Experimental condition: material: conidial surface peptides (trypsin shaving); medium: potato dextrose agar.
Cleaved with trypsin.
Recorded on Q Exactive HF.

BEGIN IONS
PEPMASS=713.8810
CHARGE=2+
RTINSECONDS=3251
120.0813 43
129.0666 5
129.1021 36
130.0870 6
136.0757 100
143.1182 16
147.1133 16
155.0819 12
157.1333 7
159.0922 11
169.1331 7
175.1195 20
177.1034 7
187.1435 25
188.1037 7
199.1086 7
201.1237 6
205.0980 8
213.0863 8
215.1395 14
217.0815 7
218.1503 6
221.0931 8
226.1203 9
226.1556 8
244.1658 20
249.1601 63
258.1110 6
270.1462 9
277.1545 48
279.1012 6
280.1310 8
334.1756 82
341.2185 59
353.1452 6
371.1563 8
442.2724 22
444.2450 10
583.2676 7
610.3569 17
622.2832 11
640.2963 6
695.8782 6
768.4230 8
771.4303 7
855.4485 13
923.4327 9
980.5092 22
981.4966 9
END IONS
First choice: YLGLPDSAPATPPK (prob. 0.50) / YIGLPDSAPATPPK (prob. 0.50)
I/L variants: identical fragment masses.
Identified fragments, assuming the first: y1-H2O 129.1021 | y1-NH3 130.0870 | imm Y 136.0757 | y1 147.1133 | internal TP 199.1086 | internal PD 213.0863 | y2-H2O 226.1556 | y2 244.1658 | a2 249.1601 | internal PAT 270.1462 | b2 277.1545 | b3 334.1756 | y3 341.2185 | internal PDSA 371.1563 | y4 442.2724 | y6 610.3569 | y8 768.4230 | y10 980.5092